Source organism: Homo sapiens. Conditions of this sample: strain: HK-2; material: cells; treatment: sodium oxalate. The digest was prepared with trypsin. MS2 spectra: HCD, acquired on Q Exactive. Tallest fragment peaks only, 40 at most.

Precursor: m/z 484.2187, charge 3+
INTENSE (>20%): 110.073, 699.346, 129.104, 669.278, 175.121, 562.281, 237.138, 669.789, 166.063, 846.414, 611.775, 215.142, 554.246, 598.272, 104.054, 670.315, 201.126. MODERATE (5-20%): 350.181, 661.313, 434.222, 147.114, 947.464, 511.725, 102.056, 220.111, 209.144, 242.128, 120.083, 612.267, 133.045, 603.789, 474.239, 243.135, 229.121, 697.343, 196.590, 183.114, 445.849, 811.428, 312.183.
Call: IDDC[Carbamidomethyl]TFHQC[Carbamidomethyl]VR
Confidence in the match: 99%
Other candidates: none found
Modified residues: carbamidomethylation on C4 and carbamidomethylation on C9
Cleavages seen: 9 of 10
Source protein: AP-2 complex subunit mu (AP2M1, Q96CW1)
Protein positions: 243-253
Taxon: Homo sapiens
Precursor neutral mass: 1449.634 Da
Order not shown by the fragments: C9-V10
Fragment matches:
175.121  y1
434.222  y3
562.281  y4
699.346  y5
846.414  y6
947.464  y7
474.239  y7^2
554.246  y8^2
669.278  y10^2
229.121  b2
201.126  a2
110.073  immonium H
120.083  immonium F
133.045  immonium C(cam)